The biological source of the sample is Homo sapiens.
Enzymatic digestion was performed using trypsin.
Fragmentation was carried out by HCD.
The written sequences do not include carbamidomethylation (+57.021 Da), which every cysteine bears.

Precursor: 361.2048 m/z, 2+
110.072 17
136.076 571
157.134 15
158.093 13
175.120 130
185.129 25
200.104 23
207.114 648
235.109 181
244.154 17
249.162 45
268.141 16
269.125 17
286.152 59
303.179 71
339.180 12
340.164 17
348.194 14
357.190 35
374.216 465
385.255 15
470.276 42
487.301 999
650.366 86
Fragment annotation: y1+ +R = 175.120; y2+ +Q = 303.179; y3+ +A = 374.216; y4+ +L = 487.301; y4++ = 244.154; y5+ +Y = 650.366; b2+ +AY = 235.109; b3+ +L = 348.194; y1-NH3+ = 158.093; y2-NH3+ = 286.152; y3-NH3+ = 357.190; y4-NH3+ = 470.276; a2+ = 207.114; int(LA-CO) = 157.134; int(LA) = 185.129; int(AQ) = 200.104; immonium Y = 136.076
Candidate: AYLAQR (moderate, 70%); or AYIAQR (very low, 25%)
Mass alone cannot separate the I and L versions.
Measured neutral mass: 720.395 Da